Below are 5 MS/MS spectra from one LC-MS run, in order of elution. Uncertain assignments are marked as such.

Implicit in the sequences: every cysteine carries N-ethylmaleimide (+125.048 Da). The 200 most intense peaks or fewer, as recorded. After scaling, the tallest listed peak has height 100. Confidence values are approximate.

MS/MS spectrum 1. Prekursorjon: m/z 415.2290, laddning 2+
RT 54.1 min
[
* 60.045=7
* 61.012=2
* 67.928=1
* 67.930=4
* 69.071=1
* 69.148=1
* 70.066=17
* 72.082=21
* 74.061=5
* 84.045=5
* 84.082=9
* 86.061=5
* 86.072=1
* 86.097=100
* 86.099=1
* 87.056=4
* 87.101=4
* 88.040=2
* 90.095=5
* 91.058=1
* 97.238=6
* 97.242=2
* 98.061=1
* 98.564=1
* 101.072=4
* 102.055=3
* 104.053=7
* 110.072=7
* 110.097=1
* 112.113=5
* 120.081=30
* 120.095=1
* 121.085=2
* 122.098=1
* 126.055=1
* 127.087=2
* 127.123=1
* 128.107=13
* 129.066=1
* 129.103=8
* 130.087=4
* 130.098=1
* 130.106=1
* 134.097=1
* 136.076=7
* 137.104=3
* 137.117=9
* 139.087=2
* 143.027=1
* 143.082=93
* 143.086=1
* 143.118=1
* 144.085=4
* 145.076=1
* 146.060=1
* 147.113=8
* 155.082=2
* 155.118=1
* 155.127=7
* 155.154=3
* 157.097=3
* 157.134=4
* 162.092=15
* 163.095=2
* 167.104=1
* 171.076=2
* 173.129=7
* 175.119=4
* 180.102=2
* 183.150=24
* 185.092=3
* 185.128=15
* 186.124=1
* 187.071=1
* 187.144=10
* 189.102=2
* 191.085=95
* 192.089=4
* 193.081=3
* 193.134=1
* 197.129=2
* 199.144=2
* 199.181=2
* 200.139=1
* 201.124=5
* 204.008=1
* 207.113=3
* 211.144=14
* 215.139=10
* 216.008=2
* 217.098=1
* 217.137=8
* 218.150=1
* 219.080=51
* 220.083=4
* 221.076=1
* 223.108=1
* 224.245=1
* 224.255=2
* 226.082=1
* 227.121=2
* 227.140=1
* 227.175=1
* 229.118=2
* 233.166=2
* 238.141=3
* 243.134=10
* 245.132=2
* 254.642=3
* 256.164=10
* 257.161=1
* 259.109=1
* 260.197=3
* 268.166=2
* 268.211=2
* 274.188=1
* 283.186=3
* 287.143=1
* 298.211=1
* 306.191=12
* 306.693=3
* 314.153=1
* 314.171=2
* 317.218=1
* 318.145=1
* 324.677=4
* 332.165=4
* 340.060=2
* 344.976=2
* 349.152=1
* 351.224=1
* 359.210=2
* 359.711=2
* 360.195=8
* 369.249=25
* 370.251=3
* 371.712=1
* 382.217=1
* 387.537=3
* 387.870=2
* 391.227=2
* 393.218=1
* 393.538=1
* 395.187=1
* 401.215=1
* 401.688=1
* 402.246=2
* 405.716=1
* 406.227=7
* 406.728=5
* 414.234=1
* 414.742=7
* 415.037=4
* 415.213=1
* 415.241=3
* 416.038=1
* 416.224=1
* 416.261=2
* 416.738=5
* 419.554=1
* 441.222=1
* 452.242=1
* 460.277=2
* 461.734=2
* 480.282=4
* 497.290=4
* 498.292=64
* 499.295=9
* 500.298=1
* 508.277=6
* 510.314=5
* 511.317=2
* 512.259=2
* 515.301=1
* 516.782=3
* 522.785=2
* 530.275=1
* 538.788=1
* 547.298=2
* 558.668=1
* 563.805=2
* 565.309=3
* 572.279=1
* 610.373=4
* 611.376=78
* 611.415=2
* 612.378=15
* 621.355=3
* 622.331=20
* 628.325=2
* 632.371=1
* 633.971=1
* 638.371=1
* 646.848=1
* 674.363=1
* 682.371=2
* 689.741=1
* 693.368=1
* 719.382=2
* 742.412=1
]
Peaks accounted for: y1 at 185.128; y2 at 256.164; y3 at 369.249; y4 at 498.292; y5 at 611.376; y5(2+) at 306.191; y6 at 742.412; y6(2+) at 371.712; b2 at 219.080; b3 at 332.165; y4-H2O at 480.282; b3-H2O at 314.153; a1 at 60.045; a2 at 191.085; precursor-H2O(2+) at 406.227; internal IE-CO at 215.139; internal MI-CO at 217.137; internal IE at 243.134; internal MI at 245.132; internal EIA at 314.171; imm(E-H2O) at 84.045; imm(L/I) at 86.097; imm(E) at 102.055; imm(M) at 104.053; imm(L/I)+i at 87.101; a2+i at 192.089; b2+i at 220.083; y5(2+)+i at 306.693; y3+i at 370.251; precursor-H2O(2+)+i at 406.728; y4+i at 499.295; y4+2i at 500.298; y5+i at 612.378
Call: SMIEIAR(+10) - 98%

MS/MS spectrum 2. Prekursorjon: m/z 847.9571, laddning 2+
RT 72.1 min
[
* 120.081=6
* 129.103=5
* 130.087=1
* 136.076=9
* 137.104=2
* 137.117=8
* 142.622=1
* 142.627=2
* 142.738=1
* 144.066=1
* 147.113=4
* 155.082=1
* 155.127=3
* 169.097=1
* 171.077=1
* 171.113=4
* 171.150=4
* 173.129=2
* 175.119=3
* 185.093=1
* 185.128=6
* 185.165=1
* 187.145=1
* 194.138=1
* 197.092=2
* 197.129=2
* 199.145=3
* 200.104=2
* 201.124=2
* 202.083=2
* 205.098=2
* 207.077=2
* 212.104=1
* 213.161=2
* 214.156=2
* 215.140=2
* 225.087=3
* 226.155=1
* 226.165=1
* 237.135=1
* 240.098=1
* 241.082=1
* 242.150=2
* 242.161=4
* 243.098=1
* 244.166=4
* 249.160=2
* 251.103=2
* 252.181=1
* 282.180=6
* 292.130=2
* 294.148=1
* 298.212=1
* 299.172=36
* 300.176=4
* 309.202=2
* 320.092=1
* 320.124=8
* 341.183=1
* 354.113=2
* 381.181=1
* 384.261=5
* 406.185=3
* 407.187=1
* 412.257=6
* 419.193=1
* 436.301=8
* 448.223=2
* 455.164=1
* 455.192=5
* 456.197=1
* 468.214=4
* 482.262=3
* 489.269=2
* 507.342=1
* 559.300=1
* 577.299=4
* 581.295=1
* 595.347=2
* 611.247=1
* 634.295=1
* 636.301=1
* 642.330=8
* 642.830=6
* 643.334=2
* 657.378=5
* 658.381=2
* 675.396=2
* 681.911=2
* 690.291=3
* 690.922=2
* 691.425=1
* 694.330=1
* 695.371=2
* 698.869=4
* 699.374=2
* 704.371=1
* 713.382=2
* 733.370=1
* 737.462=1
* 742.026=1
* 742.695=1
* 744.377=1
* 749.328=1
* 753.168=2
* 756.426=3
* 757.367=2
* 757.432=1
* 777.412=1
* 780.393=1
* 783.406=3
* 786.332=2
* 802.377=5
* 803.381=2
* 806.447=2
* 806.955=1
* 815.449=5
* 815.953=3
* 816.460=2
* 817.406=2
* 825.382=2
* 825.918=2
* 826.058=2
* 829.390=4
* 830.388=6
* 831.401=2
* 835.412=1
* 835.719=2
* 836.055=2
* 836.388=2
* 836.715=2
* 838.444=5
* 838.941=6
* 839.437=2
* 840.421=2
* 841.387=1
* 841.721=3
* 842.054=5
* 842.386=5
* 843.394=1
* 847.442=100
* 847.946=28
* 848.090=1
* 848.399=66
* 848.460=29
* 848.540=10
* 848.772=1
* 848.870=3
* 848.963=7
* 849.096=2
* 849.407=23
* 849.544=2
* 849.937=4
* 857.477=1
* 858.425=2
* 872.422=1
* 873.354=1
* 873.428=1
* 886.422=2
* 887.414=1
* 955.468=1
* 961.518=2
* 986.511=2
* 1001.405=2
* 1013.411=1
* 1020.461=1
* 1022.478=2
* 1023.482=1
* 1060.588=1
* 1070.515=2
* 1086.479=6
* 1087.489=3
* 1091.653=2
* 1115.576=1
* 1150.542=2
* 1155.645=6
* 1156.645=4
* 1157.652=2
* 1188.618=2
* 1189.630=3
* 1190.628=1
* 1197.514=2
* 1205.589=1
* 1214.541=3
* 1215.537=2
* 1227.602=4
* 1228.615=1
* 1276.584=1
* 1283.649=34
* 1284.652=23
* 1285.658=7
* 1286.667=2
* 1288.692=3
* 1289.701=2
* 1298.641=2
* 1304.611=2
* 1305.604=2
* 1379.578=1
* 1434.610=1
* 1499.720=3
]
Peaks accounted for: y1 at 147.113; y5 at 489.269; y8 at 756.426; y9 at 857.477; y10 at 986.511; y13 at 1283.649; y13(2+) at 642.330; y14(2+) at 698.869; b2 at 171.113; b3 at 299.172; b4 at 412.257; y1-H2O at 129.103; y1-NH3 at 130.087; b12-H2O at 1188.618; a4 at 384.261; precursor-H2O(2+) at 838.941; internal AVA at 242.150; internal IPA at 282.180; b3+i at 300.176; y13(2+)+i at 642.830; y13(2+)+2i at 643.334; y14(2+)+i at 699.374; y8+i at 757.432; precursor-H2O(2+)+i at 839.437; y13+i at 1284.652; y13+2i at 1285.658; y13+3i at 1286.667
Call: VAQIPAEETPAVAAAEK - 99%

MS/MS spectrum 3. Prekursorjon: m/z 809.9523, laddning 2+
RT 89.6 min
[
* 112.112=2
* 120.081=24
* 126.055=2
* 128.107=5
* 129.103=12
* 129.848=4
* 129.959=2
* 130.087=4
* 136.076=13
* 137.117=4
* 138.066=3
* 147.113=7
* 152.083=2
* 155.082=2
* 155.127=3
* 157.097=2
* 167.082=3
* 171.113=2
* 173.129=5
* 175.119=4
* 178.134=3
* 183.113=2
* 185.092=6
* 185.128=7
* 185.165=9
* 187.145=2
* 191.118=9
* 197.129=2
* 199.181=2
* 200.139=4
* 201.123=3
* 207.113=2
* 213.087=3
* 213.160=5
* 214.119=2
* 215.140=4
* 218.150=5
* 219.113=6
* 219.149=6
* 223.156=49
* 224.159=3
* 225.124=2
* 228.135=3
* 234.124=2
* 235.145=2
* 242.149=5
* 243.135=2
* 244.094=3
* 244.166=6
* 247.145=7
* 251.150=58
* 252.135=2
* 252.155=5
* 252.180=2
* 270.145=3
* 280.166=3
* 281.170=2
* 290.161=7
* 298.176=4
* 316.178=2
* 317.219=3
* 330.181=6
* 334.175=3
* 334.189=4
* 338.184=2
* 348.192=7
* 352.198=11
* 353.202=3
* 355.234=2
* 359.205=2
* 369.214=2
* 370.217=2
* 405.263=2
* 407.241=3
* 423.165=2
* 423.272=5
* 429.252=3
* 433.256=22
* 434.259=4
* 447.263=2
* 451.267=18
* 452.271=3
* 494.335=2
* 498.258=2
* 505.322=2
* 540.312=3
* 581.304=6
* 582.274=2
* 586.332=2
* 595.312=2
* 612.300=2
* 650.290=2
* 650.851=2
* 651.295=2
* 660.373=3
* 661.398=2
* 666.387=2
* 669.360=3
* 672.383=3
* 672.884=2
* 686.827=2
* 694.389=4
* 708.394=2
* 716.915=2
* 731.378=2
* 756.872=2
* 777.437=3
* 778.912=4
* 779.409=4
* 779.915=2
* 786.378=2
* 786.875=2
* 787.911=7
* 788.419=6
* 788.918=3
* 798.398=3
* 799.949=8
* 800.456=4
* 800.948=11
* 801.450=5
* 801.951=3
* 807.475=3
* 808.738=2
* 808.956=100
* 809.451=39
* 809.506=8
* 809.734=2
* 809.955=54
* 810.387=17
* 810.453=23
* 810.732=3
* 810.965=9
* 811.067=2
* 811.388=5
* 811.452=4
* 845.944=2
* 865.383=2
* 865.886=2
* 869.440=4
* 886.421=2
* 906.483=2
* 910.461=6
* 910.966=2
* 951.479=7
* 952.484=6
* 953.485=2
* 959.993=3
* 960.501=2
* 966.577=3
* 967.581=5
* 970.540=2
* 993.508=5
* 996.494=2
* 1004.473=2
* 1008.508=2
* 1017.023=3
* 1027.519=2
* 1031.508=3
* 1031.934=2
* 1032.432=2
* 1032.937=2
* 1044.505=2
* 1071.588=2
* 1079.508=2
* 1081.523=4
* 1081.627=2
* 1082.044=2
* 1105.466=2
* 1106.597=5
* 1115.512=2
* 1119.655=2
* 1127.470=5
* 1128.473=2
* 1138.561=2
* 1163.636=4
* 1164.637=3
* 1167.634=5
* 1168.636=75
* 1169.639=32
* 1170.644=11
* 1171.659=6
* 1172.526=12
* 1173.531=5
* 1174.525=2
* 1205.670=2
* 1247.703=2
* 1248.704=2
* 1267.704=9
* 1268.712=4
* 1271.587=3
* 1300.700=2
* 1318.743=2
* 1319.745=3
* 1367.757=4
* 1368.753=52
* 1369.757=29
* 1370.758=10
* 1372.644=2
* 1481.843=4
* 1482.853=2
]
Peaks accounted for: y1 at 185.128; y5 at 581.304; y6 at 694.389; y7 at 807.475; y8 at 970.540; y9 at 1071.588; y10 at 1168.636; y11 at 1267.704; y12 at 1368.753; y13 at 1481.843; b2 at 251.150; b3 at 352.198; b4 at 451.267; b3-H2O at 334.189; b4-H2O at 433.256; a2 at 223.156; a4 at 423.272; precursor-H2O(2+) at 800.948; precursor(2+) at 809.955; internal GP at 155.082; internal LG at 171.113; internal TV-CO at 173.129; internal TV-H2O at 183.113; internal IT-CO at 187.145; internal VP at 197.129; internal TV at 201.123; internal IT at 215.140; internal TVP-H2O at 280.166; internal TVP at 298.176; internal YILG at 447.263; imm(Y) at 136.076; a2+i at 224.159; b2+i at 252.155; b3+i at 353.202; b4-H2O+i at 434.259; b4+i at 452.271; precursor-H2O(2+)+i at 801.450; precursor-H2O(2+)+2i at 801.951; precursor(2+)+i at 810.453; y10+i at 1169.639; y10+2i at 1170.644; y11+i at 1268.712; y12+i at 1369.757; y12+2i at 1370.758; y13+i at 1482.853
Call: HITVPTYILGPNQR(+10) - 99%

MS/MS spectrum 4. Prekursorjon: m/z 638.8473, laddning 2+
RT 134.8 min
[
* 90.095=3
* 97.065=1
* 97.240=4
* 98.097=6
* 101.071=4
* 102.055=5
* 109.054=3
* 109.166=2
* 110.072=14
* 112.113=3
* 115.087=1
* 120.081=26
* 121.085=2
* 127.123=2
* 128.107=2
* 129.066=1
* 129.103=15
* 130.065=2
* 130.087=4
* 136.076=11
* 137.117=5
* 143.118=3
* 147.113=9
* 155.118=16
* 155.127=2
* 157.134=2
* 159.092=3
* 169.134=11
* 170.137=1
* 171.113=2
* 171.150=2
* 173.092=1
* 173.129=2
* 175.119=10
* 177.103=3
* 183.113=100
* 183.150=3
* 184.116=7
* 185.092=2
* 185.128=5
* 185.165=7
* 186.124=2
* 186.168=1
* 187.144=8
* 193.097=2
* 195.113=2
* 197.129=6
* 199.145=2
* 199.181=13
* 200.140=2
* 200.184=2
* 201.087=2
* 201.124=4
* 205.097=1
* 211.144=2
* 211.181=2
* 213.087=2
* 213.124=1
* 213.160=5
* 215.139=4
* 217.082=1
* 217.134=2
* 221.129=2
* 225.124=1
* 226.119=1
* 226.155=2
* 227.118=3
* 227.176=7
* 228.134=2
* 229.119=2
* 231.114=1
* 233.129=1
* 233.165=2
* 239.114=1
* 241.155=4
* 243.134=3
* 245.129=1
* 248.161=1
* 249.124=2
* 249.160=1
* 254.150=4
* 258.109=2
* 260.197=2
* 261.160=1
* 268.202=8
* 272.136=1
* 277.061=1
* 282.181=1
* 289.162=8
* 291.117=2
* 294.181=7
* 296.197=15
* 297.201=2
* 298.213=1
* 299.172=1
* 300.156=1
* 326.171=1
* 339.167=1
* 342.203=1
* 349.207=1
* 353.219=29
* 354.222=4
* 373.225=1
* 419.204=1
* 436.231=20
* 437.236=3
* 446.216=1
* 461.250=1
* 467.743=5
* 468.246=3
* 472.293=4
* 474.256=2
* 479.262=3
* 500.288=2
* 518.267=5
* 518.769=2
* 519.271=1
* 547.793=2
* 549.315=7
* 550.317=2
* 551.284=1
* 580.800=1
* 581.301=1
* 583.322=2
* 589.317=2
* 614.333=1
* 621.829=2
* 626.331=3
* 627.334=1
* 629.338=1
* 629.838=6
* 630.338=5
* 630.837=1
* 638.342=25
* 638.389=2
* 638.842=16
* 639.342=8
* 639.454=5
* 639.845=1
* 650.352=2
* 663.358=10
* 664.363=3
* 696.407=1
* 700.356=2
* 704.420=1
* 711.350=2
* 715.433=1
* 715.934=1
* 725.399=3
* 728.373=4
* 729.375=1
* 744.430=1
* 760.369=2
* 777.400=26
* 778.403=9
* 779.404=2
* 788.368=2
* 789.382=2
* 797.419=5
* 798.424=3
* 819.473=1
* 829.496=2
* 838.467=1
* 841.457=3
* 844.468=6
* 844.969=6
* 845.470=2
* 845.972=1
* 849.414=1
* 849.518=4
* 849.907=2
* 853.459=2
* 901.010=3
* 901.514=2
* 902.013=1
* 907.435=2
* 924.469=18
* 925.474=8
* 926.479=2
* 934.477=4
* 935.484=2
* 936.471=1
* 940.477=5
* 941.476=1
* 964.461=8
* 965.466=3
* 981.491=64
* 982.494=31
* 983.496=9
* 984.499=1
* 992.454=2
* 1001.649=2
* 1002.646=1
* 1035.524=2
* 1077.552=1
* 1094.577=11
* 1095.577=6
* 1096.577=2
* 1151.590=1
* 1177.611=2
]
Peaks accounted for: no assignments
Call: unassigned

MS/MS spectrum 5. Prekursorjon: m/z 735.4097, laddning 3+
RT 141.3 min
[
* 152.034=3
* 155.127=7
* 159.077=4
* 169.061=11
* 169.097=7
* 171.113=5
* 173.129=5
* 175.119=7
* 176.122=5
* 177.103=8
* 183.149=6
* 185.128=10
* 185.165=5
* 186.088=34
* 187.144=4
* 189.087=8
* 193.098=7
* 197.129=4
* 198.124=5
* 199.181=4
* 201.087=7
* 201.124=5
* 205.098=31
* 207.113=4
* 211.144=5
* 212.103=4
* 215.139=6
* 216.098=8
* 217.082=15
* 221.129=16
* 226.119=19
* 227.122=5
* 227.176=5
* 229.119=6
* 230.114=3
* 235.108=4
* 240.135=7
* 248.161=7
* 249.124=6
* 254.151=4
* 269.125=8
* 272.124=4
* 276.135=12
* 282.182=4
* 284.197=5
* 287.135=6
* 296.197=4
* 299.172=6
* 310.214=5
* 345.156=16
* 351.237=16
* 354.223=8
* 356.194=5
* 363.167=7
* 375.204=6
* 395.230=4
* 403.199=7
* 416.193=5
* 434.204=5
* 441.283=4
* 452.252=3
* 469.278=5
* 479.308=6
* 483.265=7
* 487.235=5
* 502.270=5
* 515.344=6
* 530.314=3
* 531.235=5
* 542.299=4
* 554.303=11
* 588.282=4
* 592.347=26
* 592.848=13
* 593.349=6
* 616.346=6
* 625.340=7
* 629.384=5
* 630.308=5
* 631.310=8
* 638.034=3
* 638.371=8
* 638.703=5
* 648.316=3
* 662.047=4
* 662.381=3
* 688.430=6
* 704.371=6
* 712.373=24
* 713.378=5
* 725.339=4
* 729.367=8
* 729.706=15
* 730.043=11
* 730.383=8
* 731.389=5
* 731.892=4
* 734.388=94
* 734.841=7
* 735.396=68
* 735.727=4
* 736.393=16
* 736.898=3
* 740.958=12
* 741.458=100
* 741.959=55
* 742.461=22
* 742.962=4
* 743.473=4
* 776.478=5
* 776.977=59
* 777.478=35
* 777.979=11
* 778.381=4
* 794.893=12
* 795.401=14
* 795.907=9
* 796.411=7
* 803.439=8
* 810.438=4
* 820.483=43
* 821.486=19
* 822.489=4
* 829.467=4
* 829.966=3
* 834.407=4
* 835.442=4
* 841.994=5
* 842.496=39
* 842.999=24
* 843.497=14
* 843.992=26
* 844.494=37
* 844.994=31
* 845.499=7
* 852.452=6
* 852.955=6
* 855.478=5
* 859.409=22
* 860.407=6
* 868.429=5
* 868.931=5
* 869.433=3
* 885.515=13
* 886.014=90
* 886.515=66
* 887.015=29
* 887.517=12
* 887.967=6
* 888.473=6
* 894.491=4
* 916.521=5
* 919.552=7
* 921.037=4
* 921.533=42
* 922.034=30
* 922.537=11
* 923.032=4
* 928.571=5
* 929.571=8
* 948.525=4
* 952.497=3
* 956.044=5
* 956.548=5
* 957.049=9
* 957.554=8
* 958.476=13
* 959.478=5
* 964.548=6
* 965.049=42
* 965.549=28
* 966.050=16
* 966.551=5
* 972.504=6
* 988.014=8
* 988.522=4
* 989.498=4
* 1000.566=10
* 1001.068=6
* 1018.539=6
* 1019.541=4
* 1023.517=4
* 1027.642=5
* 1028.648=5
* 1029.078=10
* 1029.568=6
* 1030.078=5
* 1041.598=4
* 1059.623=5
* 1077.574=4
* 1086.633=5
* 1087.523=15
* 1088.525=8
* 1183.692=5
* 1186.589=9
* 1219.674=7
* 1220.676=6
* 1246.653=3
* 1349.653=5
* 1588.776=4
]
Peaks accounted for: y1 at 185.128; y2 at 351.237; y9 at 1059.623; y9(2+) at 530.314; y13(2+) at 741.458; y14(2+) at 776.977; y15(2+) at 842.496; y16(2+) at 886.014; y17(2+) at 921.533; y18(2+) at 965.049; y19(2+) at 1000.566; y20(2+) at 1029.078; b2 at 205.098; b3 at 276.135; b4 at 363.167; b5 at 434.204; y18-H2O(2+) at 956.044; b4-H2O at 345.156; b5-H2O at 416.193; a2 at 177.103; internal ASA-H2O at 212.103; internal GAS at 216.098; internal ASA at 230.114; internal GVD at 272.124; internal APL at 282.182; internal GASA at 287.135; internal PLV at 310.214; y13(2+)+i at 741.959; y13(2+)+2i at 742.461; y13(2+)+3i at 742.962; y14(2+)+i at 777.478; y14(2+)+2i at 777.979; y15(2+)+i at 842.999; y15(2+)+2i at 843.497; y15(2+)+3i at 843.992; y16(2+)+i at 886.515; y16(2+)+2i at 887.015; y16(2+)+3i at 887.517; y17(2+)+i at 922.034; y17(2+)+2i at 922.537; y17(2+)+3i at 923.032; y18-H2O(2+)+i at 956.548; y18-H2O(2+)+2i at 957.049; y18-H2O(2+)+3i at 957.554; y18(2+)+i at 965.549; y18(2+)+2i at 966.050; y18(2+)+3i at 966.551; y19(2+)+i at 1001.068
Call: FGASASMAPLVLPIVQGVDR(+10)R(+10) - 99%

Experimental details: Source organism: Drosophila melanogaster. Experimental condition: strain: S2R+; material: cells; silac mix: Hakai knockdown (heavy) vs lacZ control knockdown (light), forward. Proteins were cut into peptides with trypsin. Run on Q Exactive Plus, fragmented with HCD.